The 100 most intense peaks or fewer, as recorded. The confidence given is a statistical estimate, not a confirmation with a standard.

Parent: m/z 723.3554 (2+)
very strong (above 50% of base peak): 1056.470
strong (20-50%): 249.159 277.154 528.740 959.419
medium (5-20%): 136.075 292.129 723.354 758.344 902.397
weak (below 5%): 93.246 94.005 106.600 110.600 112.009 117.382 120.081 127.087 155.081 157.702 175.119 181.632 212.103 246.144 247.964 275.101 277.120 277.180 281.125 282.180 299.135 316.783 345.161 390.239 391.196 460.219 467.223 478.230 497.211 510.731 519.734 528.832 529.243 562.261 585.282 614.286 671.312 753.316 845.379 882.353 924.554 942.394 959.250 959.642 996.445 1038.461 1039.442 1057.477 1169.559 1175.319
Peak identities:
175.119,y1
467.223,y3
614.286,y4
671.312,y5
758.344,y6
845.379,y7
902.397,y8
959.419,y9
1056.470,y10
528.740,y10++
1169.559,y11
585.282,y11++
277.154,b2
390.239,b3
942.394,y9-NH3
1038.461,y10-H2O
1039.442,y10-NH3
519.734,y10-H2O++
249.159,a2
723.354,p++
127.087,internal PG-CO
155.081,internal PG
212.103,internal PGG
292.129,internal SGF
299.135,internal PGGS
120.081,immonium F
136.075,immonium Y
529.243,y10++ isotope
1057.477,y10 isotope
Assignment: YLIPGGSSGFYER
Reliability: 99%
Alternative assignments: none close
Precursor error: -1.7 ppm
Backbone bonds with an ion: 10 of 12
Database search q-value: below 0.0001
Precursor neutral mass: 1444.696 Da
Stretches of unproven order: Y1-L2, Y11-E12

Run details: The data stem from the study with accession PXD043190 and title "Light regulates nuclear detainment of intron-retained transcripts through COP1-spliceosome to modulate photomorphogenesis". The origin of the sample is Arabidopsis thaliana. Sample details: genotype: DCS2 overexpression (YFP tag); treatment: immunoprecipitation bait DCS2 (YFP tag). Protease: trypsin. Mass spectrometer: Orbitrap Fusion. Fragmentation method: HCD.